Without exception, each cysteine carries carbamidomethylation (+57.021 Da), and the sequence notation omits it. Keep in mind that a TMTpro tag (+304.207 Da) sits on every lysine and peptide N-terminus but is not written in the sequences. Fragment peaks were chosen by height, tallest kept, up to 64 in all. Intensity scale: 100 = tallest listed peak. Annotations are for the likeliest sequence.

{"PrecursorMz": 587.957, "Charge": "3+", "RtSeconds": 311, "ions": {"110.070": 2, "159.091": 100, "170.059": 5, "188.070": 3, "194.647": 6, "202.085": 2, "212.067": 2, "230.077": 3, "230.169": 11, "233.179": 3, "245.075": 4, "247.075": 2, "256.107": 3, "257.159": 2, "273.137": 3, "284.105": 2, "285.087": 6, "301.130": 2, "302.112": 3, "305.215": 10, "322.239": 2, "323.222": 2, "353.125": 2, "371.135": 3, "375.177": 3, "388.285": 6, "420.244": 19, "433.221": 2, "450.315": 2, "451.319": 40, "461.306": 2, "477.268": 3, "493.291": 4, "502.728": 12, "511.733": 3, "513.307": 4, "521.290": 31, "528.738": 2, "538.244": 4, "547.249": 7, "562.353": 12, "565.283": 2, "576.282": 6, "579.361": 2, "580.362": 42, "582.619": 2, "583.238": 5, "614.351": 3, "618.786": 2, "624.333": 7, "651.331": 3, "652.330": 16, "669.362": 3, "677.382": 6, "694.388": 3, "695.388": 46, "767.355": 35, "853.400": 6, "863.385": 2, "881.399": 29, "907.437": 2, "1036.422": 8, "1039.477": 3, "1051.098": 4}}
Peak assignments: y1 451.32 | y2 580.36 | y3 695.39 | b1 420.24 | b2 521.29 | b3 652.33 | b4 767.36 | b5 881.40 | y2-H2O 562.35 | y3-H2O 677.38 | b5-H2O 863.39 | a2 493.29 | a3 624.33 | a5 853.40 | internal DN 230.08 | internal DE 245.08 | internal MD 247.08 | internal NW-CO 273.14 | internal NW 301.13 | internal WD 302.11 | imm. W 159.09 | whole tag 305.22
Peptide candidates: {"DTMDNWDEK": "99%"}
Elemental formula: C63[13C]14H118N14[15N]4O26S; Calculated monoisotopic mass: 1760.8536 Da; Cleavages seen: 8 of 8; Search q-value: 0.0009; From protein: Zinc finger CCCH domain-containing protein 15 (ZC3H15, Q8WU90); Protein positions: 148-156; Organism: Homo sapiens; Observed mass: 1760.849 Da

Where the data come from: The sample material stems from Homo sapiens. Experimental condition: run type: fraction series; material: spinal cord tissue; extract: high-pH reversed-phase peptide fraction; fraction: 43. Proteolysis: trypsin. The spectra come from Orbitrap Astral, and fragmentation was by HCD.